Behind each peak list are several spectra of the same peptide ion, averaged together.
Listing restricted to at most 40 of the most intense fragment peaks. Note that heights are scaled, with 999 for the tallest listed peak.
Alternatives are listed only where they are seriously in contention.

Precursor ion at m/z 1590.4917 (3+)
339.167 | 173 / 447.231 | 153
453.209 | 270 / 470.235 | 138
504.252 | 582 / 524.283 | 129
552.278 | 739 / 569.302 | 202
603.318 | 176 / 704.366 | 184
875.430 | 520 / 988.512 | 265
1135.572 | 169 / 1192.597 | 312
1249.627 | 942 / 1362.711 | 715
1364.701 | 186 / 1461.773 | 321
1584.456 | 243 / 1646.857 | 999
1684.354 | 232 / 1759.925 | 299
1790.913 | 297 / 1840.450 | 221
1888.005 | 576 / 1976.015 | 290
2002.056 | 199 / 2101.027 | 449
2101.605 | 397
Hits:
* QVQNVSYGTIVNVRPVQIQGGDDSN[Deamidated]VIGAIGGAVLGGFLGNTVGGGTGR	weak
* QVQNVSYGTIVN[Deamidated]VRPVQIQGGDDSNVIGAIGGAVLGGFLGNTVGGGTGR	very weak
The doubt is over which residue is modified.
Organism: Escherichia coli
Identified fragments (best match):
339.167 | 173 "b3-NH3" / 447.231 | 153 "y5"
453.209 | 270 "b4-NH3" / 470.235 | 138 "b4"
504.252 | 582 "y6" / 524.283 | 129 "?"
552.278 | 739 "b5-NH3" / 569.302 | 202 "b5"
603.318 | 176 "y7" / 704.366 | 184 "y8"
875.430 | 520 "y10" / 988.512 | 265 "y11"
1135.572 | 169 "y12" / 1192.597 | 312 "y13"
1249.627 | 942 "y14" / 1362.711 | 715 "y15"
1364.701 | 186 "?" / 1461.773 | 321 "y16"
1584.456 | 243 "p-H2O+++" / 1646.857 | 999 "y19"
1684.354 | 232 "y36++" / 1759.925 | 299 "y20"
1790.913 | 297 "y38++" / 1840.450 | 221 "y39++"
1888.005 | 576 "y22" / 1976.015 | 290 "y42++"
2002.056 | 199 "?" / 2101.027 | 449 "?"
2101.605 | 397 "?"

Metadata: Species: Escherichia coli. These are HCD spectra.